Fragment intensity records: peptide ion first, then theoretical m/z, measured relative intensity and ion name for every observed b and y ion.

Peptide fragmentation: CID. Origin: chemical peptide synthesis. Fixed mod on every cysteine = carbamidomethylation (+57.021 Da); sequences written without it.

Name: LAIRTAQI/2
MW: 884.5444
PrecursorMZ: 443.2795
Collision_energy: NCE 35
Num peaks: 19
132.102 7 y1
185.128 23 b2
227.660 4 b4++
260.160 12 y2
278.184 3 b5++
298.213 5 b3
313.703 4 b6++
331.198 3 y3
351.219 5 y6++
377.732 100 b7++
386.737 32 y7++
432.245 7 y4
454.314 12 b4
555.361 5 b5
588.346 16 y5
626.398 34 b6
701.430 53 y6
754.457 64 b7
772.468 11 y7

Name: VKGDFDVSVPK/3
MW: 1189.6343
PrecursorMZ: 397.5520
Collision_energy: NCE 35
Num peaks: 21
200.613 1 b4++
215.637 8 y4++
228.171 2 b2
244.166 18 y2
265.171 23 y5++
274.147 2 b5++
322.684 5 y6++
331.661 36 b6++
343.234 19 y3
381.195 76 b7++
424.711 7 b8++
430.266 100 y4
474.245 4 b9++
482.243 3 y9++
529.334 19 y5
546.290 2 y10++
547.287 5 b5
644.361 4 y6
662.314 38 b6
761.383 6 b7
848.415 1 b8

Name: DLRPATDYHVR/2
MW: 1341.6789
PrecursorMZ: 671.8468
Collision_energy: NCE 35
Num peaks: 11
385.219 3 b3
479.741 1 y8++
535.257 3 b9++
557.791 4 y9++
574.310 24 y4
584.791 1 b10++
614.333 100 y10++
654.357 17 b6
769.384 18 b7
958.474 11 y8
1168.575 2 b10

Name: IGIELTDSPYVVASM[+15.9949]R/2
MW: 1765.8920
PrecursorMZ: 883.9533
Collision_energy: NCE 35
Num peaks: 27
284.197 1 b3
322.154 3 y2
409.186 13 y3
413.239 15 b4
480.223 39 y4
526.324 11 b5
579.292 38 y5
627.371 5 b6
678.360 18 y6
742.398 34 b7
798.901 4 y14++
827.411 2 y15++
829.430 18 b8
841.424 5 y7
926.483 2 b9
938.476 100 y8
1025.508 72 y9
1089.546 7 b10
1140.535 60 y10
1188.615 22 b11
1241.583 79 y11
1287.683 28 b12
1354.667 27 y12
1358.720 11 b13
1445.752 1 b14
1483.710 4 y13
1592.788 2 b15

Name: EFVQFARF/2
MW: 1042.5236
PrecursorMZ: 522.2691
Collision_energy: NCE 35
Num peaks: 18
166.086 31 y1
270.650 5 y4++
277.118 16 b2
322.187 47 y2
334.679 22 y5++
376.187 16 b3
384.214 24 y6++
393.224 61 y3
439.730 46 b7++
457.748 7 y7++
504.245 76 b4
540.293 100 y4
651.314 30 b5
668.352 64 y5
722.351 7 b6
767.420 23 y6
878.452 16 b7
914.488 1 y7

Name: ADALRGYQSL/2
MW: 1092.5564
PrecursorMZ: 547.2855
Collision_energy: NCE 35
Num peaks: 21
187.071 3 b2
219.134 37 y2
258.108 6 b3
292.661 1 b6++
347.193 9 y3
371.193 4 b4
418.735 3 y7++
438.222 17 b8++
454.253 16 y8++
481.738 49 b9++
510.256 5 y4
511.767 8 y9++
527.294 28 b5
567.277 6 y5
584.315 5 b6
723.378 23 y6
747.378 39 b7
836.462 7 y7
875.437 100 b8
907.500 6 y8
962.469 13 b9

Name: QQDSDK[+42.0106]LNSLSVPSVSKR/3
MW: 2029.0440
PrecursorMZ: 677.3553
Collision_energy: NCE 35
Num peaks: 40
257.124 3 b2
288.677 1 y5++
303.214 2 y2
337.203 54 y6++
372.151 2 b3
386.737 12 y7++
390.246 7 y3
429.204 3 b7++
430.253 19 y8++
459.183 2 b4
486.795 12 y9++
489.314 9 y4
529.741 2 b9++
530.311 22 y10++
574.210 8 b5
576.346 15 y5
586.283 10 b10++
587.333 54 y11++
629.799 5 b11++
643.875 95 y12++
673.399 55 y6
727.860 5 b13++
728.928 89 y13++
744.316 4 b6
771.376 4 b14++
772.468 14 y7
786.441 77 y14++
820.910 8 b15++
829.957 66 y15++
857.400 3 b7
859.500 46 y8
864.426 5 b16++
887.471 100 y16++
928.473 3 b17++
951.500 3 y17++
971.443 2 b8
972.584 9 y9
1058.475 1 b9
1059.616 6 y10
1173.659 4 y11

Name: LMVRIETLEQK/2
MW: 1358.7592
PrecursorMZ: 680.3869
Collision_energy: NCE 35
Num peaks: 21
245.132 1 b2
275.171 11 y2
344.200 2 b3
404.214 3 y3
500.301 7 b4
517.298 5 y4
543.305 5 b9++
558.325 5 y9++
607.334 2 b10++
613.385 5 b5
618.346 17 y5
623.845 5 y10++
742.428 26 b6
747.388 4 y6
843.476 15 b7
860.472 7 y7
956.560 35 b8
1016.573 2 y8
1085.602 100 b9
1115.642 4 y9
1213.661 34 b10